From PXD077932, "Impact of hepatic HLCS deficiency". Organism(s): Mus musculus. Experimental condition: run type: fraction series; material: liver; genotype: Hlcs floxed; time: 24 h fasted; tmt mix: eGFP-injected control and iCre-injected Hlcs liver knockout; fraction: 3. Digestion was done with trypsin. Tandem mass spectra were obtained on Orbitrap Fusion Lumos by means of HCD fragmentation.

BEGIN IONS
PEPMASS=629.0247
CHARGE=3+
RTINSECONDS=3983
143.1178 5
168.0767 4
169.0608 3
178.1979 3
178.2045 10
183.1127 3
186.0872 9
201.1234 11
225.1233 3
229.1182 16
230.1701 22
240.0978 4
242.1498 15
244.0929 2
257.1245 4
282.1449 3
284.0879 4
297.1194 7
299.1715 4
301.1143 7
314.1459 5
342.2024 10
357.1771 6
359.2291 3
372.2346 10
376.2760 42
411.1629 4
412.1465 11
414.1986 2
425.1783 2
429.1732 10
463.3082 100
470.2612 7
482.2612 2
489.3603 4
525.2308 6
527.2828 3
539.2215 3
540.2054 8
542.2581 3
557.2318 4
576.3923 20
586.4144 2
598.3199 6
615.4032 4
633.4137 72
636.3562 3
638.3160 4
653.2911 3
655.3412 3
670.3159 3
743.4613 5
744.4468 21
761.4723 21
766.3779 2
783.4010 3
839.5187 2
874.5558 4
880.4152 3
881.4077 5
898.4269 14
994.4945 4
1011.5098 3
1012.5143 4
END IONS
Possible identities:
1) LDLQQGQDLLQGLSK[TMT6plex], 0.99
Mods: a TMT 6/10/11-plex tag on K15
Monoisotopic mass: 1884.0519 Da
Precursor error: +0.2 ppm
Explained intensity: 79%
Cleavages seen: 13 of 14
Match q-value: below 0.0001
Protein: Putative helicase MOV-10 (Mov10, P23249)
Protein positions: 954-968
Species: Mus musculus
Neutral mass: 1884.052 Da
Peaks accounted for:
186.0872,int. QG
201.1234,a2
229.1182,b2
230.1701,cleaved tag
242.1498,int. LQ
244.0929,int. QD
257.1245,int. QQ
299.1715,int. LQG
301.1143,int. GQD
314.1459,int. QQG
342.2024,b3
357.1771,int. DLQ
372.2346,y5-H2O^2
376.2760,y1
414.1986,int. GQDL
429.1732,int. QGQD
463.3082,y2
470.2612,b4
576.3923,y3
598.3199,b5
615.4032,y4-H2O
633.4137,y4
638.3160,b6-NH3
655.3412,b6
743.4613,y5-H2O
744.4468,y5-NH3
761.4723,y5
766.3779,b7-NH3
783.4010,b7
874.5558,y6
880.4152,b8-H2O
881.4077,b8-NH3
898.4269,b8
1011.5098,b9